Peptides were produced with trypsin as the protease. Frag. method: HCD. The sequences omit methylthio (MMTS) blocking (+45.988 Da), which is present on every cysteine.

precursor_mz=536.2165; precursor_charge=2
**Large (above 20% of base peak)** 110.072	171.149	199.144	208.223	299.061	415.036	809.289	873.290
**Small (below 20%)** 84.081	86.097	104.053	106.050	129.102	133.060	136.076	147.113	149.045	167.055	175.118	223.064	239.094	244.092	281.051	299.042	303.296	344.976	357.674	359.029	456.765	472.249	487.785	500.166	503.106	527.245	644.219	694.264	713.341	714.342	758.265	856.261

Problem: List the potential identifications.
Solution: VVDNGSGM[Oxidation]CK
Confidence: near certain, 99%
Competing matches: nothing close

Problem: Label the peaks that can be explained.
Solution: 84.081: immonium K-NH3, 104.053: immonium M, 129.102: y1-H2O, 147.113: y1, 171.149: a2, 199.144: b2, 500.166: y4, 644.219: y6, 694.264: y7-CH4SO, 758.265: y7, 809.289: y8-CH4SO, 856.261: y8-NH3, 873.290: y8

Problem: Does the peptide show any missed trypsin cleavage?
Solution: Zero.

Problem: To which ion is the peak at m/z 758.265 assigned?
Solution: The ion at m/z 758.265 is y7, corresponding to the last 7 residues (NGSGMCK), charge 1+.